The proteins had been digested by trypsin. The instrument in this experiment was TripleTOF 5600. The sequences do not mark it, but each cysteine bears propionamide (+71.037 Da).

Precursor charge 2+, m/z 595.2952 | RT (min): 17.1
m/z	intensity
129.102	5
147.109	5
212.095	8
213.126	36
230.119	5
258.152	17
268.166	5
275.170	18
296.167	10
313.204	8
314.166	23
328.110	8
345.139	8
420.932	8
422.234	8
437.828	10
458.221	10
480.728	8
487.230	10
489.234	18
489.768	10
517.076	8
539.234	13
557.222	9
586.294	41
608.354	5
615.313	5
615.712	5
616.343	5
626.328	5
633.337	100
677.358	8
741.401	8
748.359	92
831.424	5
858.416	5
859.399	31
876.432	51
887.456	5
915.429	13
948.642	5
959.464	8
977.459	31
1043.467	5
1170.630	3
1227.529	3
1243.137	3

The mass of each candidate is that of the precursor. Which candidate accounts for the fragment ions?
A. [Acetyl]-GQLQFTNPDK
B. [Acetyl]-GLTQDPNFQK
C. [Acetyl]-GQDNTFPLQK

B, peptide [Acetyl]-GLTQDPNFQK. Matches (b and y ions) = 1 for A, 11 for B and 3 for C.

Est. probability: 99%
Assigned peaks: 129.102: y1-H2O, 147.109: y1, 213.126: b2, 275.170: y2, 314.166: b3, 345.139: int(TQD), 422.234: y3, 458.221: int(LTQD), 480.728: y8-NH3^2, 487.230: int(PNFQ), 489.234: y8^2, 539.234: b5-H2O, 586.294: precursor-H2O^2, 633.337: y5, 748.359: y6, 858.416: y7-H2O, 859.399: y7-NH3, 876.432: y7, 915.429: b8, 959.464: y8-H2O, 977.459: y8, 1043.467: b9